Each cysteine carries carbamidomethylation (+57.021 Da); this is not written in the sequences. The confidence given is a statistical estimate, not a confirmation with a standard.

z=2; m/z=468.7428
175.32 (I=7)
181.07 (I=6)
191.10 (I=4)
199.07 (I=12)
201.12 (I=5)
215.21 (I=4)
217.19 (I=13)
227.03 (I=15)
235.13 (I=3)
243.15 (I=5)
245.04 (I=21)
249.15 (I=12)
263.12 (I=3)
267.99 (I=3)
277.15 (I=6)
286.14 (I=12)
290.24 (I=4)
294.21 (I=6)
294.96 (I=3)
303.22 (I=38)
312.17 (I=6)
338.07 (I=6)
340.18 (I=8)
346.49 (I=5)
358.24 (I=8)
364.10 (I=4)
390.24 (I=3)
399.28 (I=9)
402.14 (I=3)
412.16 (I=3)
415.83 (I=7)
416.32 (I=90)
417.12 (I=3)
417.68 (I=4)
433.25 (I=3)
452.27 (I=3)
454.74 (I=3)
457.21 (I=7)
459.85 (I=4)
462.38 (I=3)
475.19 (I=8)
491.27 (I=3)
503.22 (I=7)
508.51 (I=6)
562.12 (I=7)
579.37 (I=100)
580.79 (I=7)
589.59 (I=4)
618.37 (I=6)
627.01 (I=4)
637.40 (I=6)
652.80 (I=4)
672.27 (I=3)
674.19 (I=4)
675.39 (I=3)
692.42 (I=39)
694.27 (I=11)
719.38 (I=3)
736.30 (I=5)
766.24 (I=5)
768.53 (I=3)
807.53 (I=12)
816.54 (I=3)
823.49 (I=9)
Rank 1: EDLYLQR - very strong
Modified residues: none
Molecular formula: C41H65N11O14
Monoisotopic mass: 935.4712 Da
Error: -0.2 ppm
Share of listed intensity explained: 60%
Backbone bonds with an ion: 5 of 6
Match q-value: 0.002
Protein's organism: Mus musculus
Assignments: 303.22 is y(2), 416.32 is y(3), 579.37 is y(4), 692.42 is y(5), 807.53 is y(6), 245.04 is b(2), 358.24 is b(3), 286.14 is y(2)-17, 399.28 is y(3)-17, 227.03 is b(2)-18, 340.18 is b(3)-18, 503.22 is b(4)-18, 217.19 is a(2), 417.12 is y(3) isotope

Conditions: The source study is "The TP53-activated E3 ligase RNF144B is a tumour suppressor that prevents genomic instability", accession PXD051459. Sample organism: Mus musculus. Conditions of this sample: material: oncogene-expressing (E1A, HRas G12V) mouse embryonic fibroblasts; genotype: control shRNA (Renilla); medium: DMEM with 10% FBS. Protein digestion was performed with trypsin. MS2 spectra: HCD, acquired on Orbitrap Eclipse. The fragment scans are low resolution (about ±0.5 m/z).